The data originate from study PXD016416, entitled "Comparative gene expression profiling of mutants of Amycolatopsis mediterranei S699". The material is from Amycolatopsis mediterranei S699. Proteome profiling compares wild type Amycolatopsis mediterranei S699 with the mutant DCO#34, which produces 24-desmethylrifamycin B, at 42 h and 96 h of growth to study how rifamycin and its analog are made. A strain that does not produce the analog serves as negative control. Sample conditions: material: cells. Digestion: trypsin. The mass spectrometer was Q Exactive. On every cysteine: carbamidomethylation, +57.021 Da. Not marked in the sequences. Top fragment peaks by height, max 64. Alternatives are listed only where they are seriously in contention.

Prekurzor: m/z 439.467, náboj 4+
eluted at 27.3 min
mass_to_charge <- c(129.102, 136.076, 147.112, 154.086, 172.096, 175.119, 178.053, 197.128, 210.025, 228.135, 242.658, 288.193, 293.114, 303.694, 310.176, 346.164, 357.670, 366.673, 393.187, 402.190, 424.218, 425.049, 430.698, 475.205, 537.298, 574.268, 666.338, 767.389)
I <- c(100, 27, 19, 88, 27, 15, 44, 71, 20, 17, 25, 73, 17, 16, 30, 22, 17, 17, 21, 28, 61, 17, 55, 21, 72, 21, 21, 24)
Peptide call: AHHEVGTAGQTEINYK - very strong, 99%
PTMs: none
Molecular formula: C75H115N23O26
Theoretical neutral mass: 1753.8384 Da
Bonds covered: 12 of 15
Organism: Amycolatopsis mediterranei
Neutral mass: 1753.839 Da
Stretches of unproven order: A1-H3, G6-T7
Assigned peaks: y1 147.112, y2 310.176, y3 424.218, y4 537.298, y5 666.338, y6 767.389, b3 346.164, b4 475.205, b5 574.268, b7^2 366.673, b8^2 402.190, b9^2 430.698, y1-18 129.102, b7-18^2 357.670, b8-18^2 393.187, internal IN 228.135, imm(Y) 136.076